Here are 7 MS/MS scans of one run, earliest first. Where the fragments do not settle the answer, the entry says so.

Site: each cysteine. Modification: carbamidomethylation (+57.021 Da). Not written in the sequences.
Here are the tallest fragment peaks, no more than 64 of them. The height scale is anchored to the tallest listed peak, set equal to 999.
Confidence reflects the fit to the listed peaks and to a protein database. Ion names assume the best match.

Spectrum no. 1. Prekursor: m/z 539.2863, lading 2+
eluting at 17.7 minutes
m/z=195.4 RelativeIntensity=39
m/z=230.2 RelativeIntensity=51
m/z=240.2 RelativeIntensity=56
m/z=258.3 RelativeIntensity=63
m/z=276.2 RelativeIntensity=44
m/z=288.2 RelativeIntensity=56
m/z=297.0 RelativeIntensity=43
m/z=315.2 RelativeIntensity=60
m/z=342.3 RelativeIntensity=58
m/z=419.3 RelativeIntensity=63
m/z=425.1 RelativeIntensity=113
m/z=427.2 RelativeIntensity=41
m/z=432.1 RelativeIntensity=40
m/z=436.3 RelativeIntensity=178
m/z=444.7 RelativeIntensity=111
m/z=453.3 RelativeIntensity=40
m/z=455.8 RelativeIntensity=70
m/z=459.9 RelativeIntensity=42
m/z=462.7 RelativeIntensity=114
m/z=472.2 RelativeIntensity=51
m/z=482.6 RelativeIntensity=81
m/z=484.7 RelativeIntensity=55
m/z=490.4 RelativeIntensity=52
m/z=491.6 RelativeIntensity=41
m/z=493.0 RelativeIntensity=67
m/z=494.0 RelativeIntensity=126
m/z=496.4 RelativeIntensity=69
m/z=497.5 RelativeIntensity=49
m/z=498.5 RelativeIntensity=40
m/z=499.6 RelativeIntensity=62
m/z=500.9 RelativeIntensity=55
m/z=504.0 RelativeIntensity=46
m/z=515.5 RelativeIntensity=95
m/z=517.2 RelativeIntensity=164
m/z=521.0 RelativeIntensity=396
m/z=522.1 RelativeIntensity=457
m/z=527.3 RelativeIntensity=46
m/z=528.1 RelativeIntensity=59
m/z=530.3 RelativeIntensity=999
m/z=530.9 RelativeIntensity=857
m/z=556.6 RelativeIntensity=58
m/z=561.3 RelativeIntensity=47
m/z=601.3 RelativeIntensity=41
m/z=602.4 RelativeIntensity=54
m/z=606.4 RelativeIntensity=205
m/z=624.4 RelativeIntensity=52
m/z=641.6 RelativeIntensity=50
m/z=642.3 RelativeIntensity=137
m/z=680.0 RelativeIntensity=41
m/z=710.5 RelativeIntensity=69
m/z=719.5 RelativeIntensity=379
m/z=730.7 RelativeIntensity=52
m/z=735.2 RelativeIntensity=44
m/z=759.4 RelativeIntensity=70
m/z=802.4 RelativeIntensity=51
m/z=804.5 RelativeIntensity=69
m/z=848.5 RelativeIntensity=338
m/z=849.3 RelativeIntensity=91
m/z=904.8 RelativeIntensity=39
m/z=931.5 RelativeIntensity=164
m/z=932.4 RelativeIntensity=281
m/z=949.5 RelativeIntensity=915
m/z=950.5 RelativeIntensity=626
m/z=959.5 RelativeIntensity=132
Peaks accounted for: 530.3 parent-18^2 | 949.5 y8 | 950.5 y8 isotope | 719.5 y6 | 848.5 y7 | 932.4 y8-17 | 606.4 y5 | 436.3 y3 | 931.5 b8 | 517.2 y4-18 | 642.3 b6 | 425.1 y7^2 | 515.5 a5 | 849.3 y7 isotope | 419.3 y3-17 | 258.3 y2-18 | 342.3 b3-17 | 624.4 b6-18 | 802.4 b7 | 472.2 b4 | 230.2 b2 | 276.2 y2
What it could be:
1) KTELAVCEK	99%

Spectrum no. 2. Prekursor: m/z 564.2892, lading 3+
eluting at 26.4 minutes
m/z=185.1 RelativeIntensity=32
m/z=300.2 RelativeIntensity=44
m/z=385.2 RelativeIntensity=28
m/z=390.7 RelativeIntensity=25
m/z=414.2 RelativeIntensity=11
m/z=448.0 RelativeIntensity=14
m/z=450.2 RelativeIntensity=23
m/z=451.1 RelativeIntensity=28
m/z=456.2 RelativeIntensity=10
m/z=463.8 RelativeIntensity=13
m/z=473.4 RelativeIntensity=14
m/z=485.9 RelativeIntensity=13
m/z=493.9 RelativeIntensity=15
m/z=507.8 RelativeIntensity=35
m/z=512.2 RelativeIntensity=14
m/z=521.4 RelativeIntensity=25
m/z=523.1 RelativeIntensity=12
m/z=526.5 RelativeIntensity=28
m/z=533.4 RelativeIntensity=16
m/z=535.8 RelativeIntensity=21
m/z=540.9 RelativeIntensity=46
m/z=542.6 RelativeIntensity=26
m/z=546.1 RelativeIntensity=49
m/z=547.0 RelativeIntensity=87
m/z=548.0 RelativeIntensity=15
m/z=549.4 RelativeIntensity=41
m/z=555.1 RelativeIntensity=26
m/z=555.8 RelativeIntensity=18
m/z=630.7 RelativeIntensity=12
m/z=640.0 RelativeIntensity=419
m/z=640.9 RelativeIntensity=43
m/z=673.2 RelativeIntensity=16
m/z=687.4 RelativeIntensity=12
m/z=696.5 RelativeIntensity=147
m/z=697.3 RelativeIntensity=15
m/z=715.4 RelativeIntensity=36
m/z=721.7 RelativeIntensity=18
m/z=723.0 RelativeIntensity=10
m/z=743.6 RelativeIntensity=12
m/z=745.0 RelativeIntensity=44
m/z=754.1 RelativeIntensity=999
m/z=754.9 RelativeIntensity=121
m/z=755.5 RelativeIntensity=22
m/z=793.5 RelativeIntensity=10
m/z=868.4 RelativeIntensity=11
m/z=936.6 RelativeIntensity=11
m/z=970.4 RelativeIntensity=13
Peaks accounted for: 754.1 y13^2 | 640.0 y11^2 | 696.5 y12^2 | 540.9 y14^3 | 745.0 y13-18^2 | 300.2 b3 | 549.4 y10-18^2 | 507.8 y9^2 | 185.1 b2 | 390.7 y7^2
What it could be:
1) AIDIYTSM(ox)AHPNITK	90%

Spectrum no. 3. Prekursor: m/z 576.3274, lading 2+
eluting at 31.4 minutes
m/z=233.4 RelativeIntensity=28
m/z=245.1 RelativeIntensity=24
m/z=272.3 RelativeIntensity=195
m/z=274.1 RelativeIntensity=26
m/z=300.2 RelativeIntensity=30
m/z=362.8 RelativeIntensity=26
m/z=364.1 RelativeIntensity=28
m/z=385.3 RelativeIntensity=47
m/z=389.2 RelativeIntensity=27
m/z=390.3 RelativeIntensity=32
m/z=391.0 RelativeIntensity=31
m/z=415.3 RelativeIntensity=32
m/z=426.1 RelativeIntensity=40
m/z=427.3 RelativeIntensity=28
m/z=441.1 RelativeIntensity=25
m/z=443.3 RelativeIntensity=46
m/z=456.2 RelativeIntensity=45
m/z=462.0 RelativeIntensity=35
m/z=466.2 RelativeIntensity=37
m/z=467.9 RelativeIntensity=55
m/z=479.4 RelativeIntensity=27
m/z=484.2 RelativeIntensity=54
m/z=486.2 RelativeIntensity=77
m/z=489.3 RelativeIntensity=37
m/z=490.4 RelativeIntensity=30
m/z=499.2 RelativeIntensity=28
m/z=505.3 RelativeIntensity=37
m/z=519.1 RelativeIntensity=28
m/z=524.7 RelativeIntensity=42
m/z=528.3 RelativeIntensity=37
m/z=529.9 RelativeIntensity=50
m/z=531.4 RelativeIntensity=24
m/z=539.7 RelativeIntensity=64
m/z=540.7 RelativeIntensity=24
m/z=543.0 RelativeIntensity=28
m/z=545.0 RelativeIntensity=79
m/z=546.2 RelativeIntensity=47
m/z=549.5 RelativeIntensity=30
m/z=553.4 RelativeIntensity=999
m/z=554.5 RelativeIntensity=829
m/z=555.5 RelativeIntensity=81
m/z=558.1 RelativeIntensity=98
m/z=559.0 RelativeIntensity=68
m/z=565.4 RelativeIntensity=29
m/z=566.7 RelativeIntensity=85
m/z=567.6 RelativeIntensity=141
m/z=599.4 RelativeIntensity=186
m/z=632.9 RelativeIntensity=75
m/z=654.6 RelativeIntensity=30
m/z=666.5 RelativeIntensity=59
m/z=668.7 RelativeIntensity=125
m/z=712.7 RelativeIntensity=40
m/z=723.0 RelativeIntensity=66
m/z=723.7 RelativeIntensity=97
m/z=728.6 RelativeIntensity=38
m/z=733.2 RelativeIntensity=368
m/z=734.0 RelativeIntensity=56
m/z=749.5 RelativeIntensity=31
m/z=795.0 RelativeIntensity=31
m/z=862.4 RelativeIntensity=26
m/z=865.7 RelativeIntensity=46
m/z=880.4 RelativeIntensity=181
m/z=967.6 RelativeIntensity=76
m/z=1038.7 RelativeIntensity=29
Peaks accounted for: 553.4 y5 | 272.3 y2 or a3 | 599.4 b6 | 880.4 b9 | 567.6 parent-18^2 | 723.7 y7 | 486.2 b5 | 967.6 y9 | 666.5 y6 | 385.3 y3 | 749.5 b8-18 | 300.2 b3 | 1038.7 y10 | 862.4 b9-18
What it could be:
1) LADEGLPALPR	99%

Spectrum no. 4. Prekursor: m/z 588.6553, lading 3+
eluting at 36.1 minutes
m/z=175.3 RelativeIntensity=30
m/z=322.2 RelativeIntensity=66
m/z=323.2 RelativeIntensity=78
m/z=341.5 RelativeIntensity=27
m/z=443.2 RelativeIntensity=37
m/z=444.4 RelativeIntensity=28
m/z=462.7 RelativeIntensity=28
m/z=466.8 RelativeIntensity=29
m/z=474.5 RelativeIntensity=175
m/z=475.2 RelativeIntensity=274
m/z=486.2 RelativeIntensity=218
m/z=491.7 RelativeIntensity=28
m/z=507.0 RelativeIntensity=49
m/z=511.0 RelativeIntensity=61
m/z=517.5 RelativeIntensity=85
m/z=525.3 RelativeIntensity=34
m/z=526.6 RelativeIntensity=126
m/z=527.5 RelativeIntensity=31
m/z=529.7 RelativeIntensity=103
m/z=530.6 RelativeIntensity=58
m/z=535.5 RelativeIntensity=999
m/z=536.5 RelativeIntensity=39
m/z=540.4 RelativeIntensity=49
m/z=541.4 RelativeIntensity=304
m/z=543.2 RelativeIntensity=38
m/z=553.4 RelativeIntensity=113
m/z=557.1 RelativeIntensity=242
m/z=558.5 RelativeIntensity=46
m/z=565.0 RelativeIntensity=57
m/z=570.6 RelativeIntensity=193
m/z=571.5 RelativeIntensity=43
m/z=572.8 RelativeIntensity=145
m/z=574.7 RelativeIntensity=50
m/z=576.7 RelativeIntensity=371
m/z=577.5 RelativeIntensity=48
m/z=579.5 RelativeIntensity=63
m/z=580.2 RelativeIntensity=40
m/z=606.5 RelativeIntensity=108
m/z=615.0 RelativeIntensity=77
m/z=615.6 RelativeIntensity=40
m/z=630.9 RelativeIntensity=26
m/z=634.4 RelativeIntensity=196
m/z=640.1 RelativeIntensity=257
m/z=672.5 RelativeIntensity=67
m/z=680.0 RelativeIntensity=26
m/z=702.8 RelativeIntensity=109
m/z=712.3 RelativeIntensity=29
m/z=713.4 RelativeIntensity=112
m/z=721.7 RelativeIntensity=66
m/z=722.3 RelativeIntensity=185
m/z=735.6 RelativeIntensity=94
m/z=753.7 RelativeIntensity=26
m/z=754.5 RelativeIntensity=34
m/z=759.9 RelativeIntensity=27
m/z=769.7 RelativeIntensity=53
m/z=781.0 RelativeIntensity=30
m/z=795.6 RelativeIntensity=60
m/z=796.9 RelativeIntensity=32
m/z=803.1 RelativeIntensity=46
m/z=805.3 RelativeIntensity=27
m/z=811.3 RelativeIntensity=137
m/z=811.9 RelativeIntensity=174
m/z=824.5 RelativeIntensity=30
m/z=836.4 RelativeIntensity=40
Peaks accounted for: 535.5 y4 | 640.1 y12^2 | 557.1 b12-18^2 | 486.2 b5 | 634.4 y5 | 722.3 b15^2 | 811.9 y15^2 | 526.6 y9^2 | 713.4 b8 | 606.5 b13-18^2 | 735.6 y6 | 517.5 y9-18^2 or y4-18 | 322.2 y2 | 836.4 y7 | 536.5 y4 isotope | 175.3 y1
What it could be:
1) AAPFVVGASQTTVNVFR	99%

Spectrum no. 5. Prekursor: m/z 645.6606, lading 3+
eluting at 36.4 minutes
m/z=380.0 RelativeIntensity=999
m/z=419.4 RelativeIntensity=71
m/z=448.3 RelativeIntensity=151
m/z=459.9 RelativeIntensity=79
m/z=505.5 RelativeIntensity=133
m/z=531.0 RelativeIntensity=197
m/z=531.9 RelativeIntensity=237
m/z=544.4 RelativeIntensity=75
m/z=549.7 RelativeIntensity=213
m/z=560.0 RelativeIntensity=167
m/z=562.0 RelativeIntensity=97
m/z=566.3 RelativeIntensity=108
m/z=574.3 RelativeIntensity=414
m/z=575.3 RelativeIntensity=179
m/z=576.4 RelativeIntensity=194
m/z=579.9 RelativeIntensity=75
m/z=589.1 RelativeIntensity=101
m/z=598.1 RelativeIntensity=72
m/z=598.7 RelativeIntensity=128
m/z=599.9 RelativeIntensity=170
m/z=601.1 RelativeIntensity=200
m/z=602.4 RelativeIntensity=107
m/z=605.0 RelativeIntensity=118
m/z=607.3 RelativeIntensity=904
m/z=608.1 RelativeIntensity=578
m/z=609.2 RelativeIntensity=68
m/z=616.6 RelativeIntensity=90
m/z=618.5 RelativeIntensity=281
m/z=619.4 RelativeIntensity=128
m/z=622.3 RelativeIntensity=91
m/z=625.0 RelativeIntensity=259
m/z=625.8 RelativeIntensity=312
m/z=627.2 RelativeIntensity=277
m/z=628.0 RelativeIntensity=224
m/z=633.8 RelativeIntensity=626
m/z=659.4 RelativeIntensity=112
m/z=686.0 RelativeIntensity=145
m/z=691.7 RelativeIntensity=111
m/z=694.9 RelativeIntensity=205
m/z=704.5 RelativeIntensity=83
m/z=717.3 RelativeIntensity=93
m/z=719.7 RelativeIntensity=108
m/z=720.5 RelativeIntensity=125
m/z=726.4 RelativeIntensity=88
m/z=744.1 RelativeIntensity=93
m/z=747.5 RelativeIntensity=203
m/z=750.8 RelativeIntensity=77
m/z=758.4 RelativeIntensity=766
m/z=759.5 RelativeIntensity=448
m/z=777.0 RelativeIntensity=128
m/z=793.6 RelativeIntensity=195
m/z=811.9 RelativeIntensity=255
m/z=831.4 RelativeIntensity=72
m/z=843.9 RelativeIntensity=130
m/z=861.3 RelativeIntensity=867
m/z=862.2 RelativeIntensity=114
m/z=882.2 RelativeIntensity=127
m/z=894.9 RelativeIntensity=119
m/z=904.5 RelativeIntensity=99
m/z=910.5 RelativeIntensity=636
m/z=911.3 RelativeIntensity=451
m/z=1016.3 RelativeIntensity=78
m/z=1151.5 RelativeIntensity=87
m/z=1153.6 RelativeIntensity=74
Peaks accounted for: 618.5 y6 | 694.9 b13^2 | 747.5 y7 | 448.3 y4 | 686.0 b13-18^2 | 882.2 y16^2 | 894.9 b17^2 | 544.4 b10^2
What it could be:
1) TATPETPELFTEAVETAK	90%

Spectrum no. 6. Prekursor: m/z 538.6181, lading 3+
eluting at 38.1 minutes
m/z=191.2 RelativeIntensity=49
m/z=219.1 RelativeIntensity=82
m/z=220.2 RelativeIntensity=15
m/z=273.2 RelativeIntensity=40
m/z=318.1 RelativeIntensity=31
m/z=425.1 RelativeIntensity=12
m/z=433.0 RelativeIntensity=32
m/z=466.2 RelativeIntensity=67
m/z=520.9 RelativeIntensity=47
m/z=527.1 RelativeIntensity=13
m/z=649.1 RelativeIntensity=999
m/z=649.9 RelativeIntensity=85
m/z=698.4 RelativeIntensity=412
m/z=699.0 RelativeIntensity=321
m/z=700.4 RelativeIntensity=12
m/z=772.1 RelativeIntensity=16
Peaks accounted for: 649.1 y11^2 | 698.4 y12^2 | 219.1 b2 | 466.2 y12^3 | 191.2 a2 | 433.0 y11^3 | 318.1 b3
What it could be:
1) AFVPTDAFLDFSRK	60%
2) none of these	40%

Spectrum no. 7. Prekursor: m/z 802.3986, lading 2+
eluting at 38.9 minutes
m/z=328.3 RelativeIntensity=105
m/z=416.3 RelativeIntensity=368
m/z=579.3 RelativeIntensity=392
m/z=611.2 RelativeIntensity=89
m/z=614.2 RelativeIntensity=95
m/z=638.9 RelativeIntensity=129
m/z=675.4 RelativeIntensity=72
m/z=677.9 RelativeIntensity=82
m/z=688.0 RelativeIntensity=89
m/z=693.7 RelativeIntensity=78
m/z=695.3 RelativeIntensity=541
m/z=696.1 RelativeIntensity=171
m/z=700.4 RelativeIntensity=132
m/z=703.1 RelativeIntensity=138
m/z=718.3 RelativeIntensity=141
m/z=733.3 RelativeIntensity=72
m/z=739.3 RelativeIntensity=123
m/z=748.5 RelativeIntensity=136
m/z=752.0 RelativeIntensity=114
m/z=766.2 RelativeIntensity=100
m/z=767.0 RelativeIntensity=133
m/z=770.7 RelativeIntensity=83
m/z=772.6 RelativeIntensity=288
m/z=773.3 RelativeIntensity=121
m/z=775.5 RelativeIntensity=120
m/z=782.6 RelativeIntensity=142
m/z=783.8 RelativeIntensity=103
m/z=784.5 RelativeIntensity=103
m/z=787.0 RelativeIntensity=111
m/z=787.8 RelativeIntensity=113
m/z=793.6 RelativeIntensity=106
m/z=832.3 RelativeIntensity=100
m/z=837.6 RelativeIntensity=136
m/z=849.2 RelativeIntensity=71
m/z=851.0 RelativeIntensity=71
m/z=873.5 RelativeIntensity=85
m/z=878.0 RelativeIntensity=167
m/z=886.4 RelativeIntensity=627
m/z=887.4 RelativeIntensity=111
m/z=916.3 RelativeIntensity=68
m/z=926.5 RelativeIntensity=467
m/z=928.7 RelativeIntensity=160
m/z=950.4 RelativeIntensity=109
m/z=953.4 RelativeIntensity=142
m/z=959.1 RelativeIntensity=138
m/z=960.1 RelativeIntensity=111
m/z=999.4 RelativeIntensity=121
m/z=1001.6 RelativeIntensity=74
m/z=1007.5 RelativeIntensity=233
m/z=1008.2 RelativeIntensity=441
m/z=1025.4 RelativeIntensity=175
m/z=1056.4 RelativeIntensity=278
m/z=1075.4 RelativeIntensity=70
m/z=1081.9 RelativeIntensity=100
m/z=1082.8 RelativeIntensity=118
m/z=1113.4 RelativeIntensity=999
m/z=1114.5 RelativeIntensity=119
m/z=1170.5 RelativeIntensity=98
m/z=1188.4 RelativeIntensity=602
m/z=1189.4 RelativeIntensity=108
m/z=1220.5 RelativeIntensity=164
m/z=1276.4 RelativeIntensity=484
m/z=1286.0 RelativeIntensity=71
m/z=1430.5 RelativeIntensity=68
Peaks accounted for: 1113.4 y10 | 886.4 y7 | 1188.4 b10 | 695.3 y12^2 | 1276.4 y11 | 579.3 y5 | 416.3 y4 | 1056.4 y9 | 1007.5 b9-18 | 1025.4 b9 | 718.3 b7 | 700.4 b7-18 | 638.9 y11^2 | 739.3 y6 | 999.4 y8 | 1114.5 y10 isotope | 752.0 y13^2 | 887.4 y7 isotope | 1189.4 b10 isotope | 793.6 parent-18^2 | 328.3 b3 | 1170.5 b10-18
What it could be:
1) TLLYGGIFCYPGDK	99%

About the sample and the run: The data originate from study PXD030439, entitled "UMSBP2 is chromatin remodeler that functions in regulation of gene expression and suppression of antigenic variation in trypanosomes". organism=Trypanosoma brucei. The study examines whether the Trypanosoma brucei zinc-finger protein UMSBP2 acts as a chromatin remodeler. Proteins binding UMSBP2 were captured from cell lysate on an affinity column carrying UMSBP2, eluted with high salt, separated by SDS-PAGE, and gel bands were identified by LC-MS/MS. Cell lysate passed over TbUMSBP2 affinity column; high-salt eluates separated by SDS-PAGE, bands excised and trypsin-digested; peptides analysed by LC-MS/MS on LTQ Orbitrap. Sample details: material: cell lysate; treatment: affinity pull-down with TbUMSBP2 bait; extract: high-salt eluate, SDS-PAGE gel band, tryptic digest. Digestion enzyme: trypsin. Setup: LTQ Orbitrap, CID. MS2 resolution: low (0.5 m/z tolerance).